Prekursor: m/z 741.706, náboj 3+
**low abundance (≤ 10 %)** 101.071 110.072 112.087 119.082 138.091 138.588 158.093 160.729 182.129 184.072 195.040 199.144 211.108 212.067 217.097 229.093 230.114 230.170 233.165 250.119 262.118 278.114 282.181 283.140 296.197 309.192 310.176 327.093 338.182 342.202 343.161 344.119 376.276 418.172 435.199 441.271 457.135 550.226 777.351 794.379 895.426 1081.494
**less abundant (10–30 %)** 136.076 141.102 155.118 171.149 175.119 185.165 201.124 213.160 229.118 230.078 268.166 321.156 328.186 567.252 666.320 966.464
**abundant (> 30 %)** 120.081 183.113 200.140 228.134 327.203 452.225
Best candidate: NLVVLDLFNNDATQVDNYR
Certainty: 99%
PTMs: none | Calculated monoisotopic mass: 2222.0968 Da | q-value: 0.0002 | Precursor neutral mass: 2222.096 Da | Residues whose order the peaks leave open: N1-L2, V4-N10
Peak identities: 175.119 [y(1)] | 338.182 [y(2)] | 452.225 [y(3)] | 567.252 [y(4)] | 666.320 [y(5)] | 794.379 [y(6)] | 895.426 [y(7)] | 966.464 [y(8)] | 1081.494 [y(9)] | 228.134 [b(2)] | 327.203 [b(3)] | 158.093 [y(1)-NH3] | 321.156 [y(2)-NH3] | 435.199 [y(3)-NH3] | 550.226 [y(4)-NH3] | 777.351 [y(6)-NH3] | 211.108 [b(2)-NH3] | 309.192 [b(3)-H2O] | 310.176 [b(3)-NH3] | 200.140 [a(2)] | 171.149 [int. VV-CO] | 185.165 [int. LV-CO] | 199.144 [int. VV] | 201.124 [int. LD-CO] | 213.160 [int. LV] | 229.093 [int. NN] | 229.118 [int. LD] | 230.078 [int. ND] | 230.114 [int. TQ] | 250.119 [int. NY-CO] | 262.118 [int. FN] | 278.114 [int. NY] | 328.186 [int. VLD] | 342.202 [int. LDL] | 343.161 [int. QVD] | 344.119 [int. NND] | 441.271 [int. VLDL] | 101.071 [Imm-Q] | 112.087 [Imm-R-NH3] | 120.081 [Imm-F] | 136.076 [Imm-Y]

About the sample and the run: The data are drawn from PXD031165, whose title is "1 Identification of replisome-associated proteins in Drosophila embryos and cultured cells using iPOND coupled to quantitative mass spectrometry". Source organism: Drosophila melanogaster. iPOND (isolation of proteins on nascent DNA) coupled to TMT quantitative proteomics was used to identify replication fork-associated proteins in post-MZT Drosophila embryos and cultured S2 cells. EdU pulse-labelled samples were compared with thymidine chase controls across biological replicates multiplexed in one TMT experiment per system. Digested with trypsin. Fragment ions were generated by HCD.